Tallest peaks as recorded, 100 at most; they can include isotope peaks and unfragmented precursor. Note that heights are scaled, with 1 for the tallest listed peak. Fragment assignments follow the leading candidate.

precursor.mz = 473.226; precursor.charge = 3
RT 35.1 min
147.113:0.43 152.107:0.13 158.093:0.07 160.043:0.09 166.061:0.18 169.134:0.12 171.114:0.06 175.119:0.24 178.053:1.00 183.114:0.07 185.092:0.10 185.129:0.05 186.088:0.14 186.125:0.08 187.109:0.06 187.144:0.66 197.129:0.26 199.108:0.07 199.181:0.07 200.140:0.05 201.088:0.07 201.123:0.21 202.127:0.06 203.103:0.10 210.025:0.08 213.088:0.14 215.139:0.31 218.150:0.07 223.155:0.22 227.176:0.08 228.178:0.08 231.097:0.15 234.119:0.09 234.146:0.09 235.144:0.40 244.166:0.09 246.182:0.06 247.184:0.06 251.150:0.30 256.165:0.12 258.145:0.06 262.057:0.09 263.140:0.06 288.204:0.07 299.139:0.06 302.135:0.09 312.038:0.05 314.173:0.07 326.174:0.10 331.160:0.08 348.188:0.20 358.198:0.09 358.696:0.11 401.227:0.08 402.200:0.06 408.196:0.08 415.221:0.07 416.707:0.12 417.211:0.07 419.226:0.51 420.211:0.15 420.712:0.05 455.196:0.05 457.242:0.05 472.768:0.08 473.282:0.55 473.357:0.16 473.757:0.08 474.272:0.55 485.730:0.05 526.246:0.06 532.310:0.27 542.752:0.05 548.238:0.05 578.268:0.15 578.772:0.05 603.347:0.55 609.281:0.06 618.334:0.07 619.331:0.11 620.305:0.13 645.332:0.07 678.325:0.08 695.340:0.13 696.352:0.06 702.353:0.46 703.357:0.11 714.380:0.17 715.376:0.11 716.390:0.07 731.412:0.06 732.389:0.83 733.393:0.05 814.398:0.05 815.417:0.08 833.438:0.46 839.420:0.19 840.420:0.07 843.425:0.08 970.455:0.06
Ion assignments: 175.119 [y1 +R]; 645.332 [y6]; 702.353 [y7 +G]; 839.420 [y8 +H]; 420.211 [y8++]; 970.455 [y9 +M]; 485.730 [y9++]; 542.752 [y10++ +N]; 578.268 [y11++ +A]; 263.140 [b2 +YV]; 158.093 [y1-NH3]; 235.144 [a2]; 420.712 [y8++ M+1]; 578.772 [y11++ M+1]; 703.357 [y7 M+1]; 840.420 [y8 M+1]
Interpretation: YVANMHGNEAVGR
Confidence in the match: 90%
Modifications: none | Calculated mass: 1416.6568 Da | Cleavages seen: 7 of 12 | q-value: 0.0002

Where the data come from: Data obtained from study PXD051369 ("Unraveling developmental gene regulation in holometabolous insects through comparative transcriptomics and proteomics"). The sample under study is from Bombyx mori. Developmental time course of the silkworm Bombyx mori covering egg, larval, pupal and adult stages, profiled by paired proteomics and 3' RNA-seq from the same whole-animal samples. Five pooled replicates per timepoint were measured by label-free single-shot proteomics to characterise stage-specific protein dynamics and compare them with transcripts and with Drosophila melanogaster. The sample was digested using trypsin. Instrument: Orbitrap Exploris 480; fragmentation: HCD.